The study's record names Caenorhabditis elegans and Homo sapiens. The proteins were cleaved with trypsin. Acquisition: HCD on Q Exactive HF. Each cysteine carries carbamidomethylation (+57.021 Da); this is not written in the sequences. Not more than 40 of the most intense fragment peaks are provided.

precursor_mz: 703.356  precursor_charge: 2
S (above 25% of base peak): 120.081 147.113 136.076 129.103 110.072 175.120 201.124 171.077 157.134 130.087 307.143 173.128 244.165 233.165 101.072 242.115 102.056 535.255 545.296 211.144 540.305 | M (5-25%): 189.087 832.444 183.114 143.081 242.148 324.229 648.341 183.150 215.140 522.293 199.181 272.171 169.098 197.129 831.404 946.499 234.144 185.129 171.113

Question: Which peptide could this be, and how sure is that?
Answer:
* STAAENALIDICK (0.99)

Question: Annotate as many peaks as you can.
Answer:
* 102.06 = imm. E
* 129.10 = y1-H2O
* 130.09 = y1-NH3
* 147.11 = y1
* 171.08 = b2-H2O
* 189.09 = b2
* 242.12 = b3-H2O
* 307.14 = y2
* 535.26 = y4
* 648.34 = y5
* 946.50 = y8

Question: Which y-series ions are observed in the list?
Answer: y1, y2, y4, y5 and y8.

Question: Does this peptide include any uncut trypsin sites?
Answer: Count: 0.